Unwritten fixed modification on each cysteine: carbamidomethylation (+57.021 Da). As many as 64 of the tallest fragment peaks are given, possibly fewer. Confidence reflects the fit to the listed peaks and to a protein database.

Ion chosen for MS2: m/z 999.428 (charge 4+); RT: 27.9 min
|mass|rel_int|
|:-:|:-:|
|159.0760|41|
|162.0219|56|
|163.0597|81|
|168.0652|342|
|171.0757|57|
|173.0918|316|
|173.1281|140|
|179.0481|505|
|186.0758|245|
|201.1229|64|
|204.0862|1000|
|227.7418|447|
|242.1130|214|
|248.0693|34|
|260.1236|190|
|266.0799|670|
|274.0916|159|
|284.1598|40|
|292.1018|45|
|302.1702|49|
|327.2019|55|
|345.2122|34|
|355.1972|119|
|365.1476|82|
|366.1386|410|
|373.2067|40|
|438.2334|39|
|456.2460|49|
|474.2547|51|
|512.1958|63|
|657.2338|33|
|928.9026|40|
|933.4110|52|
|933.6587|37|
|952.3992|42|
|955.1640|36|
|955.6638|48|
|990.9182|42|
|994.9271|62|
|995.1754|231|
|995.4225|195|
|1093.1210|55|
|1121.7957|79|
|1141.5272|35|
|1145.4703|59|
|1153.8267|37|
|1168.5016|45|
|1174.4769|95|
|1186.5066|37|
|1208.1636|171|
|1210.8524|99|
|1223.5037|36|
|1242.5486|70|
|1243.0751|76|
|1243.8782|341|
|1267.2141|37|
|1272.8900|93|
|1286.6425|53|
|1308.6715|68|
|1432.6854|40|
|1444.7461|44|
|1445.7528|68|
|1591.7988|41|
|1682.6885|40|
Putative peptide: TASLTSASSVDGSRPQPCTHSDSSEGMGQVNHTMEVSC
Chance of being right: 60%
Measured neutral mass: 3993.683 Da
Peak labels: 179.05: y1 +C | 266.08: y2 +S | 365.15: y3 +V | 1121.80: y31+++ | 1145.47: y32+++ +A | 1174.48: y33+++ +S | 1208.16: y34+++ +T | 173.09: b2 +TA | 260.12: b3 +S | 373.21: b4 +L | 474.25: b5 +T | 1210.85: b35+++ | 1243.88: b36+++ +V | 1272.89: b37+++ +S | 248.07: y2-H2O | 1186.51: y10-H2O | 242.11: b3-H2O | 355.20: b4-H2O | 456.25: b5-H2O | 345.21: a4 | 994.93: precursor-H2O++++ | 995.18: precursor-NH3++++ | 159.08: int(AS) | 173.13: int(SL-CO) | 201.12: int(SL) | 284.16: int(SLT-H2O) | 302.17: int(SLT) | 995.42: precursor-NH3++++ iso1

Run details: Proteins were digested with trypsin. Fragmentation by HCD.